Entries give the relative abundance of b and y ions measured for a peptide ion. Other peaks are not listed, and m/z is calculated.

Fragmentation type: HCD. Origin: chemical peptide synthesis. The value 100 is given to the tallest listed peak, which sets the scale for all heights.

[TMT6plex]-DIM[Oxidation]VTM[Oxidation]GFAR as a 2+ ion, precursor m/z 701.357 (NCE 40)
175.12 57 y1
246.16 7 y2
345.20 100 b1
393.22 4 y3
450.25 19 y4
458.28 38 b2
597.28 8 y5
605.32 14 b3
698.33 1 y6
704.39 5 b4
805.43 2 b5
1009.49 1 b7

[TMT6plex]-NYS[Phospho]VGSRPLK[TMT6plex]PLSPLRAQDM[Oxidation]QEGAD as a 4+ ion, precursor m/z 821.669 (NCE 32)
134.04 24 y1
205.08 26 y2
262.10 14 y3
344.21 2 b1
391.15 8 y4
507.28 3 b2
537.25 5 b7²⁺
617.68 4 b12³⁺
646.69 3 b13³⁺
666.24 7 y6
792.45 11 b17³⁺
820.95 100 b10²⁺
835.14 10 b18³⁺
837.78 7 y21³⁺
870.80 25 y22³⁺
873.48 10 b19³⁺
965.18 6 b21³⁺
1008.19 5 b22³⁺
1027.20 7 b23³⁺
1106.09 5 y18²⁺

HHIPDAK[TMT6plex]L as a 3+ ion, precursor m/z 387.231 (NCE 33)
132.10 21 y1
243.13 2 b4²⁺
275.13 100 b2
300.65 47 b5²⁺
336.17 6 b6²⁺
386.74 7 y5²⁺
388.21 78 b3
489.36 50 y2
514.80 6 b7²⁺
560.40 31 y3
600.29 24 b5
675.42 28 y4
772.48 3 y5

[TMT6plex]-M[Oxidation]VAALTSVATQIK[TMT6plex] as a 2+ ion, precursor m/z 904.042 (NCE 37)
376.28 100 y1
489.36 32 y2
547.31 12 b3
617.42 16 y3
618.35 18 b4
718.47 25 y4
731.43 12 b5
789.50 34 y5
832.48 7 b6
888.57 13 y6
919.51 7 b7
975.60 21 y7
1018.58 3 b8
1076.65 22 y8
1089.62 4 b9
1189.74 12 y9
1260.77 12 y10

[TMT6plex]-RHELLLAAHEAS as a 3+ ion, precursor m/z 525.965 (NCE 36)
106.05 3 y1
177.09 1 y2
326.69 3 b3²⁺
383.23 2 b4²⁺
386.27 1 b1
439.77 7 b5²⁺
443.19 2 y4
496.32 14 b6²⁺
523.33 1 b2
531.83 48 b7²⁺
567.35 100 b8²⁺
635.88 6 b9²⁺
1062.66 1 b7
1133.70 4 b8

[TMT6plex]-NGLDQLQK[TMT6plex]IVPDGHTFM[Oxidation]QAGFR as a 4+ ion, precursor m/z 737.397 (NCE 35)
175.12 12 y1
344.21 5 b1
379.21 8 y3
401.23 5 b2
450.25 10 y4
514.32 15 b3
555.76 5 y9²⁺
578.30 15 y5
584.27 12 y10²⁺
629.35 35 b4
658.71 8 b14³⁺
678.41 65 b8²⁺
690.31 8 y12²⁺
692.39 18 b15³⁺
725.34 12 y6
734.95 65 b9²⁺
741.42 2 b16³⁺
757.40 32 b5
784.48 100 b10²⁺
790.43 5 b17³⁺
870.49 12 b6
872.41 20 y7
890.52 65 b12²⁺
919.03 40 b13²⁺
973.46 22 y8
987.56 5 b14²⁺
998.55 10 b7
1167.54 5 y10
1379.62 15 y12

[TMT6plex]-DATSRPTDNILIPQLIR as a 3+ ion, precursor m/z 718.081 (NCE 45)
175.12 100 y1
288.20 14 y2
313.70 3 y5²⁺
345.20 51 b1
380.71 12 b5²⁺
401.29 14 y3
416.23 41 b2
479.76 2 b7²⁺
517.28 41 b3
529.35 9 y4
537.27 86 b8²⁺
594.30 100 b9²⁺
604.31 26 b4
626.40 91 y5
650.84 62 b10²⁺
707.38 60 b11²⁺
739.48 28 y6
760.42 4 b5
763.92 13 b12²⁺
852.57 35 y7
904.52 8 y16²⁺
965.65 12 y8
1073.54 13 b8
1079.69 39 y9
1187.59 11 b9
1194.72 7 y10
1295.77 4 y11
1300.67 4 b10
1392.82 22 y12
1413.75 6 b11
1526.84 1 b12

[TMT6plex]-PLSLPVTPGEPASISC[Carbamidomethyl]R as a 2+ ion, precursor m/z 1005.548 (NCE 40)
175.12 17 y1
327.22 5 b1
335.15 5 y2
422.18 7 y3
440.31 56 b2
527.34 100 b3
535.27 4 y4
537.26 2 y10²⁺
622.30 4 y5
640.42 25 b4
693.33 1 y6
737.48 3 b5
790.39 29 y7
836.54 5 b6
937.59 3 b7
976.45 1 y9
1073.50 8 y10
1174.55 1 y11
1370.67 6 y13

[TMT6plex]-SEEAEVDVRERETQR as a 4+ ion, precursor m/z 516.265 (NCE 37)
175.12 5 y1
317.20 2 b1
345.19 4 y5²⁺
358.53 100 y8³⁺
396.87 2 y9³⁺
404.23 3 y3
409.71 2 y6²⁺
429.90 15 y10³⁺
446.24 11 b2
496.59 6 y12³⁺
510.60 1 b11³⁺
533.27 2 y4
537.29 6 y8²⁺
539.60 1 y13³⁺
575.29 20 b3
587.29 2 b13³⁺
594.81 3 y9²⁺
629.98 2 b14³⁺
644.34 3 y10²⁺
646.32 13 b4
708.86 2 y11²⁺
744.38 2 y12²⁺
775.37 13 b5
874.44 2 b6
989.46 16 b7

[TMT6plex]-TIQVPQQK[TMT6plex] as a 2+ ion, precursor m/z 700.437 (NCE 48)
331.22 98 b1
376.28 30 y1
444.30 73 b2
504.33 25 y2
572.36 100 b3
632.39 10 y3
671.43 10 b4
729.45 47 y4
828.51 4 y5

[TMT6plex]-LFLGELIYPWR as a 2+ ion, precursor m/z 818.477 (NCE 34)
175.12 52 y1
343.25 100 b1
361.20 3 y2
458.25 39 y3
490.32 70 b2
603.41 40 b3
621.31 23 y4
660.43 14 b4
734.40 12 y5
789.47 77 b5
847.48 33 y6
902.55 87 b6
976.53 10 y7
1015.64 77 b7
1033.55 63 y8
1146.63 46 y9
1178.70 44 b8
1293.70 86 y10
1461.83 9 b10

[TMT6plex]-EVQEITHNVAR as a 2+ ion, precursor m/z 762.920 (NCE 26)
175.12 91 y1
246.16 19 y2
359.21 100 b1
458.28 77 b2
459.27 27 y4
583.82 15 y10²⁺
586.34 36 b3
590.81 50 b8²⁺
596.33 22 y5
640.35 60 b9²⁺
675.86 40 b10²⁺
697.37 57 y6
715.38 77 b4
810.46 50 y7
828.47 42 b5
929.51 28 b6
939.50 39 y8
1066.57 18 b7
1067.56 85 y9
1166.63 82 y10
1350.72 52 b10

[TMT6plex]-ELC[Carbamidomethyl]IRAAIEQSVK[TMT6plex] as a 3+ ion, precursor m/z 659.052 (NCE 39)
359.21 31 b1
376.28 100 y1
451.26 22 b5²⁺
472.30 15 b2
475.34 22 y2
486.78 3 b6²⁺
522.30 10 b7²⁺
562.38 38 y3
578.84 5 b8²⁺
615.87 5 y9²⁺
632.33 30 b3
643.36 30 b9²⁺
672.41 11 y10²⁺
690.43 31 y4
707.39 17 b10²⁺
745.41 14 b4
750.91 25 b11²⁺
752.43 6 y11²⁺
808.97 25 y12²⁺
819.48 25 y5
901.51 20 b5
932.56 6 y6
1074.64 5 y8